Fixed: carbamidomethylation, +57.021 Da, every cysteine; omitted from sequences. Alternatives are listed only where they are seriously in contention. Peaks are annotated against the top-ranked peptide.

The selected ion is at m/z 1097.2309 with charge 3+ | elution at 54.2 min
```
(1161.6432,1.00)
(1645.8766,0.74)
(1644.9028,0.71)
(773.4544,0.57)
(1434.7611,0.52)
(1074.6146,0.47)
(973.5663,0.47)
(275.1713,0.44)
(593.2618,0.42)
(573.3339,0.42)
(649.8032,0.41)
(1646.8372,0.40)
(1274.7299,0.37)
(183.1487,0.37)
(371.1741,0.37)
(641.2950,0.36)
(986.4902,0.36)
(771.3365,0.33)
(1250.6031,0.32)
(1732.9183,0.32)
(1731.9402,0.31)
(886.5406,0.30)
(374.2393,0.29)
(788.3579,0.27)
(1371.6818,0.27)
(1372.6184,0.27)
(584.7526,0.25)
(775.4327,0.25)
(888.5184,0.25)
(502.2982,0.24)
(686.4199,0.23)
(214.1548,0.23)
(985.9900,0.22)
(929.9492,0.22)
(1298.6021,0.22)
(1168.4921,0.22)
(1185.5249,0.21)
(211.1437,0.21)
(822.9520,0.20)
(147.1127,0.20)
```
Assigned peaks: 147.11 (y_1 +K) | 275.17 (y_3 +GA) | 374.24 (y_4 +V) | 502.30 (y_5 +Q) | 573.33 (y_6 +A) | 686.42 (y_7 +L) | 773.45 (y_8 +S) | 886.54 (y_9 +L) | 973.57 (y_10 +S) | 1074.61 (y_11 +T) | 1161.64 (y_12 +S) | 1274.73 (y_13 +L) | 1434.76 (y_14 +C) | 1644.90 (y_16 +PI) | 822.95 (y_16²⁺) | 1731.94 (y_17 +S) | 788.36 (b_6) | 1185.52 (b_10) | 593.26 (b_10²⁺) | 1298.60 (b_11 +I) | 649.80 (b_11²⁺) | 771.34 (b_6-NH3) | 1168.49 (b_10-NH3) | 584.75 (b_10-NH3²⁺) | 1250.60 (b_22-NH3²⁺) | 214.15 (a_2) | 183.15 (int. PI-CO) | 211.14 (int. PI) | 371.17 (int. PIC)
First choice: QLCEKEPADNILFSPICLSTSLSLAQVGAK (prob. 0.99)
Mass error: -0.8 ppm
Share of listed intensity explained: 74%
Cleavages seen: 18 of 29
Taxon: Bos taurus
Order not shown by the fragments: Q1-E6, P7-N10, L12-F13, P15-I16, G28-A29

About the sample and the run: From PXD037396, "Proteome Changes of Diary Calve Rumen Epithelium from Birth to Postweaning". Species: Bos taurus. Recorded for this sample: strain: Holstein; material: rumen epithelium. Digestion protease: trypsin. Spectra were acquired by HCD fragmentation; the instrument was Q Exactive HF.